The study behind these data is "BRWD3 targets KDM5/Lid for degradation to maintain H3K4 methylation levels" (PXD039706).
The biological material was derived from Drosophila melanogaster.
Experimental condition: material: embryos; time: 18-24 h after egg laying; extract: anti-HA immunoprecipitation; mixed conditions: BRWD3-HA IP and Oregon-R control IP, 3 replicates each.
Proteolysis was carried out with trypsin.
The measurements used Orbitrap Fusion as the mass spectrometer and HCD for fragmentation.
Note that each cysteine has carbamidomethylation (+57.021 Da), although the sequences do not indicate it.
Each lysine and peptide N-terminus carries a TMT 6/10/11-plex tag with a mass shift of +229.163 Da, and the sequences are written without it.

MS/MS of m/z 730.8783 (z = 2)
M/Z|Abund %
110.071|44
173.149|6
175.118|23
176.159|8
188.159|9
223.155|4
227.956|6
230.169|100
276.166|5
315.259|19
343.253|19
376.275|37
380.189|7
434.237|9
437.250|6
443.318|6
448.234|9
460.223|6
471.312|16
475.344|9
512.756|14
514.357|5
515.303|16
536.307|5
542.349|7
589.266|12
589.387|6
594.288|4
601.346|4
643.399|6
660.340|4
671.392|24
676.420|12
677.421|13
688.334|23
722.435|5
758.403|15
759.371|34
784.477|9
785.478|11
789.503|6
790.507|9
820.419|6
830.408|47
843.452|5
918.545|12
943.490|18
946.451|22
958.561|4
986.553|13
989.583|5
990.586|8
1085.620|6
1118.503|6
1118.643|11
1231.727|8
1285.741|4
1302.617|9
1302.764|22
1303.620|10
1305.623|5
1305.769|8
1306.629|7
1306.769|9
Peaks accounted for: [(175.118, "y1 +R"), (437.250, "y3 +YV"), (946.451, "y7"), (1118.503, "y9 +GD"), (343.253, "b1 +I"), (515.303, "b3 +GD"), (758.403, "b5 +WG"), (448.234, "b6^2 +H"), (512.756, "b7^2 +E"), (594.288, "b8^2 +Y"), (315.259, "a1"), (110.071, "Imm-H"), (230.169, "tag ion")]
Likeliest peptide: IGDWGHEYVR
Probability correct: 0.99
Modified residues: only the fixed ones
Chemical formula: C64[13C]4H98N17[15N]O18
Intensity explained: 36%
Protein match: 26S proteasome non-ATPase regulatory subunit 2 (Rpn1, Q9VW54)
Protein positions: 150-159
Species: Drosophila melanogaster
Measured neutral mass: 1459.742 Da
Stretches of unproven order: G2-D3, W4-G5